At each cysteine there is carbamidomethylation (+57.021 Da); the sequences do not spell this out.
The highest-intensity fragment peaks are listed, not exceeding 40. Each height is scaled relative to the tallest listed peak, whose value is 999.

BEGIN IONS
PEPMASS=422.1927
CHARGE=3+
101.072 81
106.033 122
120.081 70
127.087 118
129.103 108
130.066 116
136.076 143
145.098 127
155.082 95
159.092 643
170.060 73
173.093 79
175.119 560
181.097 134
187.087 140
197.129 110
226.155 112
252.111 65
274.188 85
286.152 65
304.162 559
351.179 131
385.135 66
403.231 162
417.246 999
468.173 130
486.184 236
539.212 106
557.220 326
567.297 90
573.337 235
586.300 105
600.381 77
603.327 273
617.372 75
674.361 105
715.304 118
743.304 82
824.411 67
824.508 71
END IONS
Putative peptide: LGEMDMINGER
Match confidence: good
Calculated mass: 1263.5588 Da
Precursor mass error: -2.0 ppm
Share of listed intensity explained: 22%
Source protein: Uncharacterized protein (N7383_27180, A0AAW6SFI5)
Protein's organism: Enterobacter cloacae
Order taken from the database: L1-N8
What each peak is: 175.119 = y1, 304.162 = y2, 181.097 = y3++, 286.152 = y2-H2O, 351.179 = y6-H2O++, 539.212 = y9-NH3++

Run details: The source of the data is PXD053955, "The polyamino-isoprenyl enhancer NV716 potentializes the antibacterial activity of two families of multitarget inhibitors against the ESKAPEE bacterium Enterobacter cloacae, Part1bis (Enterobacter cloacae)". Source species: Enterobacter cloacae. Sample conditions: strain: ATCC 23355; material: cell lysate; extract: streptavidin enrichment of click-labelled proteins. Proteolysis: trypsin. Instrument used: Q Exactive Plus. Fragment peaks have been charge-reduced to 1+ wherever their charge could be determined.